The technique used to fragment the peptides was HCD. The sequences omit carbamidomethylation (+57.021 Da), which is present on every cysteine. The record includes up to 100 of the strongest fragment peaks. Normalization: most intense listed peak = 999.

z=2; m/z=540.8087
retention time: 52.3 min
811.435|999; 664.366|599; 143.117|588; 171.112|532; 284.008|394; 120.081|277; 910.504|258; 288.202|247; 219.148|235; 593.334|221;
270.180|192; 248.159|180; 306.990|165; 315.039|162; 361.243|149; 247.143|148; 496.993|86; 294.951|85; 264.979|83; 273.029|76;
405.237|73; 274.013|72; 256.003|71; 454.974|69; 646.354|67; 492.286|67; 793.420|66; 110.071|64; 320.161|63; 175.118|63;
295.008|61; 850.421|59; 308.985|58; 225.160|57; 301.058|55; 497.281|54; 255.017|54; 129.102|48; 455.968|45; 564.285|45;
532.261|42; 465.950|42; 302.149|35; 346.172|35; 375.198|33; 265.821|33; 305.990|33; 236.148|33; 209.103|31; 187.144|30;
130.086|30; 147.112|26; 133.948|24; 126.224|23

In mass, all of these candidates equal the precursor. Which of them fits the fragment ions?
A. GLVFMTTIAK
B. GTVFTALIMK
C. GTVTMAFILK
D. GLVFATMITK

D, sequence GLVFATMITK. How many b and y ions match? 6 for A, 1 for B, 1 for C and 10 for D.

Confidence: confident
Ion assignments: y7+ at 811.435; y6+ at 664.366; a2+ at 143.117; b2+ at 171.112; Imm-F at 120.081; y8+ at 910.504; int. VF-CO at 219.148; y5+ at 593.334; b3+ at 270.180; y2+ at 248.159; y3+ at 361.243; int. VF at 247.143; y6-H2O+ at 646.354; y4+ at 492.286; y7-H2O+ at 793.420; int. FAT at 320.161; y1-H2O+ at 129.102; int. FAT-H2O at 302.149; y1-NH3+ at 130.086; y1+ at 147.112